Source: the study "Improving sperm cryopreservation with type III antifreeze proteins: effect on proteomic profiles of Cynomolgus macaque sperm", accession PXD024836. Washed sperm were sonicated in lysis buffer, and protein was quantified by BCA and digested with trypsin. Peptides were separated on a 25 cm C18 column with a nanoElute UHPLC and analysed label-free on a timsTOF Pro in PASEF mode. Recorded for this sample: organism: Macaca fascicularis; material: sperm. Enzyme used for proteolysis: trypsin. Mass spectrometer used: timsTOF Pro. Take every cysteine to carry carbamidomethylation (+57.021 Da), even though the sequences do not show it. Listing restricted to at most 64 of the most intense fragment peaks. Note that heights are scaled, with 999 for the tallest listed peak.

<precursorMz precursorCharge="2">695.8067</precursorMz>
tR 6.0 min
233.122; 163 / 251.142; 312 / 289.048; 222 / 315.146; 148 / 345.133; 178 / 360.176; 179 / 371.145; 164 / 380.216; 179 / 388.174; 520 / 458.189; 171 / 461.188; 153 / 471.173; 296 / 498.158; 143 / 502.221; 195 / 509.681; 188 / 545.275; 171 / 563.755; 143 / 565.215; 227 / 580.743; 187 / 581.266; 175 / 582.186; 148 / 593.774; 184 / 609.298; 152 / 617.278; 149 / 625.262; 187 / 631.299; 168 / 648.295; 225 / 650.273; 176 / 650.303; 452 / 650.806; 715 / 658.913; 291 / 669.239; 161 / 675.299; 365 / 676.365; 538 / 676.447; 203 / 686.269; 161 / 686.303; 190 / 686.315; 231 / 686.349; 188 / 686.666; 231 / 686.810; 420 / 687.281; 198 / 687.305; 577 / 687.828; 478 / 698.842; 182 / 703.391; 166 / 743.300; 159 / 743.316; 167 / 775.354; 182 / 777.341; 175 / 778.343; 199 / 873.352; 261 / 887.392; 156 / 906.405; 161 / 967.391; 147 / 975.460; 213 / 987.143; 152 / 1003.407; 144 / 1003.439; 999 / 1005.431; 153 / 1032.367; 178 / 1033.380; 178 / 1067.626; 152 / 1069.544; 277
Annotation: 648.295 (y5+) | 777.341 (y6+ +E) | 906.405 (y7+ +E) | 1003.439 (y8+ +P) | 502.221 (y8++) | 388.174 (b3+ +ACR) | 743.316 (b6+ +PEE) | 1032.367 (b8+ +EC) | 631.299 (y5-NH3+) | 371.145 (b3-NH3+) | 360.176 (a3+) | 686.810 (precursor-H2O++) | 687.305 (precursor-NH3++) | 1033.380 (b8+ isotope)
Best hit: ACRPEEECLAR
Probability correct: 0.99
Chemical formula: C54H91N19O20S2
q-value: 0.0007